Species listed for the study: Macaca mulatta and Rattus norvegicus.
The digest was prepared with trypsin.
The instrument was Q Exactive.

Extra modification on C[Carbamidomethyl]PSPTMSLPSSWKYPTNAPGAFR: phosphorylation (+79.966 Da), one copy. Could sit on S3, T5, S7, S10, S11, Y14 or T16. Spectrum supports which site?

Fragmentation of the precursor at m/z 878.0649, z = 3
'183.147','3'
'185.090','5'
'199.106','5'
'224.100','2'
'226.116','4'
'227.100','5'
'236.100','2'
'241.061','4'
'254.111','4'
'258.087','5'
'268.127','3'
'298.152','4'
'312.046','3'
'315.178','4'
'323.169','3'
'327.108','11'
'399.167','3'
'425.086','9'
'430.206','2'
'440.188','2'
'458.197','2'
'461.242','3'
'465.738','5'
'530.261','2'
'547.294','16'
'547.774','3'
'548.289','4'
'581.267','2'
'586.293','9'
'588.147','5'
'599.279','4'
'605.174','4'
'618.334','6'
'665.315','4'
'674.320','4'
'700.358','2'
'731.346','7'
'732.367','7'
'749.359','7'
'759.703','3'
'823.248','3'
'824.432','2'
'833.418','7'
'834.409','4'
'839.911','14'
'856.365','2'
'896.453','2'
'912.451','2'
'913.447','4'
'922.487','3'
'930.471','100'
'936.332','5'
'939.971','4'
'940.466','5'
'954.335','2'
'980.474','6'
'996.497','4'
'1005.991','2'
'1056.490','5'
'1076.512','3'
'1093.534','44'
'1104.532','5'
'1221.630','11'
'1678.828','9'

A modification at S3 accounts for b3 at 425.086 and y20^2+ at 1104.532, whereas one at T5 does not. Judged by b3 at 425.086, y17^2+ at 939.971 and y20^2+ at 1104.532, the fit is to S3 and not to S7. Checked against b3 at 425.086, y15^2+ at 839.911 and y15 at 1678.828: S3 fits, no fit for S10. Modified at S3: C[Carbamidomethyl]PS[Phospho]PTMSLPSSWKYPTNAPGAFR.

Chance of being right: 99%
Peak identities: 185.090 -> internal PS; 199.106 -> internal PT; 226.116 -> internal APG; 258.087 -> b2; 315.178 -> internal WK; 327.108 -> b3-98; 425.086 -> b3; 458.197 -> internal PSSW; 465.738 -> y9^2+; 530.261 -> y5-17; 547.294 -> y5; 586.293 -> internal PSSWK; 605.174 -> b5-18; 618.334 -> y6; 732.367 -> y7; 749.359 -> internal PSSWKY; 823.248 -> b7-18; 833.418 -> y8; 839.911 -> y15^2+; 856.365 -> b8-98; 896.453 -> y16^2+; 912.451 -> y9-18; 913.447 -> y9-17; 930.471 -> y9; 936.332 -> b8-18; 939.971 -> y17^2+; 940.466 -> y17^2+ 13C; 954.335 -> b8; 1076.512 -> y10-17; 1093.534 -> y10; 1104.532 -> y20^2+; 1221.630 -> y11; 1678.828 -> y15